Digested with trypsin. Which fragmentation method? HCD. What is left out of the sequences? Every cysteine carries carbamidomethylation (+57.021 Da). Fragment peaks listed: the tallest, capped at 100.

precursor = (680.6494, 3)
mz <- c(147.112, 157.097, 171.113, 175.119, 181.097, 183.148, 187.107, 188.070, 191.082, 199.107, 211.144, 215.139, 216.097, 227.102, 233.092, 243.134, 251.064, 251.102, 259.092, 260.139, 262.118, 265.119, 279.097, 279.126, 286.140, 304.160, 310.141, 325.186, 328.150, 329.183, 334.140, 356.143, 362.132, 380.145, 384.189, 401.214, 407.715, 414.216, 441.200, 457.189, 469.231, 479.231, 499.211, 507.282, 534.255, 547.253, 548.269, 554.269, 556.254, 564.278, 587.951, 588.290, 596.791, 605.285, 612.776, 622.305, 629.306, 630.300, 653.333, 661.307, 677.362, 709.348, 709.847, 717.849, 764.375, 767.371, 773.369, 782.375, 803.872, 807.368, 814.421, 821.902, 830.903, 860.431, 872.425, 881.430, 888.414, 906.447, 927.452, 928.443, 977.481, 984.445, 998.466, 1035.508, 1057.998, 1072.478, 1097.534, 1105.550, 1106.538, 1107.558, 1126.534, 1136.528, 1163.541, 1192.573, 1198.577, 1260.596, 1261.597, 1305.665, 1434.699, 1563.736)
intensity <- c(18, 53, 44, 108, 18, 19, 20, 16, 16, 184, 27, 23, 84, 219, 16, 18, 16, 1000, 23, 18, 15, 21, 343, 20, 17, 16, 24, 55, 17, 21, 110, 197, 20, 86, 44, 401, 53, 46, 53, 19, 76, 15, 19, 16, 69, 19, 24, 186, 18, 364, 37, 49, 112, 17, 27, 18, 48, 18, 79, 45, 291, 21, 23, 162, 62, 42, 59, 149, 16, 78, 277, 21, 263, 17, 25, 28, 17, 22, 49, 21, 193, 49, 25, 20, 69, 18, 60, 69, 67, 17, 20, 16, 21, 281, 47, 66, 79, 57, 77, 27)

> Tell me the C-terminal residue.
Arginine [R].

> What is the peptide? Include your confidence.
DYTPEELSQYHLYPER 0.99

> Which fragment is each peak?
* 175.119 = y1
* 304.160 = y2
* 401.214 = y3
* 564.278 = y4
* 677.362 = y5
* 814.421 = y6
* 407.715 = y6 2+
* 977.481 = y7
* 1105.550 = y8
* 1192.573 = y9
* 596.791 = y9 2+
* 1305.665 = y10
* 653.333 = y10 2+
* 1434.699 = y11
* 717.849 = y11 2+
* 1563.736 = y12
* 782.375 = y12 2+
* 830.903 = y13 2+
* 554.269 = y13 3+
* 881.430 = y14 2+
* 587.951 = y14 3+
* 279.097 = b2
* 380.145 = b3
* 384.189 = y3-NH3
* 547.253 = y4-NH3
* 709.348 = y11-NH3 2+
* 773.369 = y12-H2O 2+
* 821.902 = y13-H2O 2+
* 872.425 = y14-H2O 2+
* 362.132 = b3-H2O
* 251.102 = a2
* 171.113 = int TP-CO
* 181.097 = int TP-H2O
* 199.107 = int TP
* 215.139 = int EL-CO
* 216.097 = int SQ
* 227.102 = int PE
* 243.134 = int EL
* 259.092 = int EE
* 265.119 = int YT
* 310.141 = int TPE-H2O
* 328.150 = int TPE
* 329.183 = int LSQ
* 356.143 = int PEE
* 414.216 = int YHL
* 457.189 = int TPEE
* 469.231 = int PEEL
* 588.290 = y14 3+ 13C
* 709.847 = y11-NH3 2+ 13C